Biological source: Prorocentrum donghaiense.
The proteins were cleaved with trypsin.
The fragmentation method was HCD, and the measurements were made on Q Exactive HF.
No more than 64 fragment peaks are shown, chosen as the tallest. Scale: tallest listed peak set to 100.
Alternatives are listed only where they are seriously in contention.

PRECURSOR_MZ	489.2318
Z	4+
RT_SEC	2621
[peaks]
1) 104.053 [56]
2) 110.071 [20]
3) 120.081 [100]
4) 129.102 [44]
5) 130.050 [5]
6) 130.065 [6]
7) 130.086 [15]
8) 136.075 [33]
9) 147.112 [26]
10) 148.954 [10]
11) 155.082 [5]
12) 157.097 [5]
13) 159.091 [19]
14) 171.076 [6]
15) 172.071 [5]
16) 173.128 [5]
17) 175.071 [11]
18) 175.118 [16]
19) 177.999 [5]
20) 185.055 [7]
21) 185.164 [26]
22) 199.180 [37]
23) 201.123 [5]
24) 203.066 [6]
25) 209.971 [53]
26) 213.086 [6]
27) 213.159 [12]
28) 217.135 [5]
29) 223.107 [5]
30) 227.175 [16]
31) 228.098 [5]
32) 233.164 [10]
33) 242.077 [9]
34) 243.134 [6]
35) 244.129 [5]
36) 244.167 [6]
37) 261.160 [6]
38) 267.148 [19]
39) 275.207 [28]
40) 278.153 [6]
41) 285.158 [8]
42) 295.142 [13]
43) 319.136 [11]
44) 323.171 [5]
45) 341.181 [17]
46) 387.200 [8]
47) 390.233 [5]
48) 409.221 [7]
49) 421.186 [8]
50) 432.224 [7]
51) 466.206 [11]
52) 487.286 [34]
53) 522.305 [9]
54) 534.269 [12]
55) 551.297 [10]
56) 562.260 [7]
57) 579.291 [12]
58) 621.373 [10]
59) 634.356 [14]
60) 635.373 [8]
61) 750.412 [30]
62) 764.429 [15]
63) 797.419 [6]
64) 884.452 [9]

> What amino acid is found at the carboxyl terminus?
Lysine (K).

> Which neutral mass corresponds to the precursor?
It comes to 1952.898 Da, via (m/z − 1.00728) × 4.

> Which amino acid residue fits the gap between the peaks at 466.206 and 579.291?
Taking the difference yields 113.085, in agreement with leucine or isoleucine (L/I), residue mass 113.084.

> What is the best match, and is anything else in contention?
FFGNLMDSGTSYFPDKK (prob. 0.99)

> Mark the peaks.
{"104.053": "immonium M", "120.081": "immonium F", "129.102": "y1-H2O+", "130.086": "y1-NH3+", "136.075": "immonium Y", "147.112": "y1+", "172.071": "int. GN", "175.071": "int. DS-CO", "185.055": "int. DS-H2O", "203.066": "int. DS", "213.086": "int. PD", "244.129": "int. DK", "267.148": "a2+", "275.207": "y2+", "285.158": "int. GNL", "295.142": "b2+", "341.181": "int. PDK", "390.233": "y3+", "432.224": "int. FGNL", "466.206": "b4+", "487.286": "y4+", "551.297": "a5+", "562.260": "b5-NH3+", "579.291": "b5+", "634.356": "y5+", "797.419": "y6+", "884.452": "y7+"}

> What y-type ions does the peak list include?
y1, y2, y3, y4, y5, y6 and y7.

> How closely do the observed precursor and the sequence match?
The mass error is +0.1 ppm, as the calculated m/z is 489.2317.

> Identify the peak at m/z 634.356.
You are looking at y5+ at m/z 634.356, which corresponds to the last 5 residues (FPDKK), charge 1+.

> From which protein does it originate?
phosphoglucomutase (alpha-D-glucose-1,6-bisphosphate-dependent) (PCOR1329_LOCUS81938, A0ABN9Y2K1, Prorocentrum cordatum), residues 381 to 397.